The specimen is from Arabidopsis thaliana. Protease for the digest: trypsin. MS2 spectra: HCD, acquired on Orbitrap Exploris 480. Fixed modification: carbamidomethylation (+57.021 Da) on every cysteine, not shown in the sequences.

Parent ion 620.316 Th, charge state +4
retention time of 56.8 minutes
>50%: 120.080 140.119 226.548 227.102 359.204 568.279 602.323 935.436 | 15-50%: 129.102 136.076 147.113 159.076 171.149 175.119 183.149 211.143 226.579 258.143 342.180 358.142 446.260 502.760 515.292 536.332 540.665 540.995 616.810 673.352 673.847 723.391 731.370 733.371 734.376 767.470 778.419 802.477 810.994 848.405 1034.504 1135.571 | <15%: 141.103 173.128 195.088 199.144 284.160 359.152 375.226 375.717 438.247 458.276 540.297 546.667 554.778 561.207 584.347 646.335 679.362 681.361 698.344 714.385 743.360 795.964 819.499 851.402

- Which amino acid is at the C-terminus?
  It is lysine (K).

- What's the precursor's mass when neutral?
  2477.235 Da [(m/z − 1.00728) × 4].

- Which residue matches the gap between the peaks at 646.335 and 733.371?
  The two peaks differ by 87.036; this matches serine (S), residue mass 87.032.

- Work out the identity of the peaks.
  y1 +K at 147.113; y3 +VE at 375.226; y4 +A at 446.260; y6 +AE at 646.335; y7 +S at 733.371; y8 +D at 848.405; y9 +S at 935.436; y10 +V at 1034.504; b2 +GH at 195.088; b6 at 679.362; b7 +V at 778.419; b8++ +P at 438.247; b9++ +E at 502.760; b10 +M at 1135.571; b10++ at 568.279; b11++ +P at 616.810; b12++ +L at 673.352; y1-H2O at 129.102; y2-H2O at 258.143; b13-NH3++ at 714.385; internal PEM at 358.142; b12++ iso1 at 673.847

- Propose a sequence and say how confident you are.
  {"GHKIENVPEMPLVVSDSAEAVEK": "99%"}

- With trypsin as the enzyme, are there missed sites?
  Yes; the enzyme missed 1, after K3.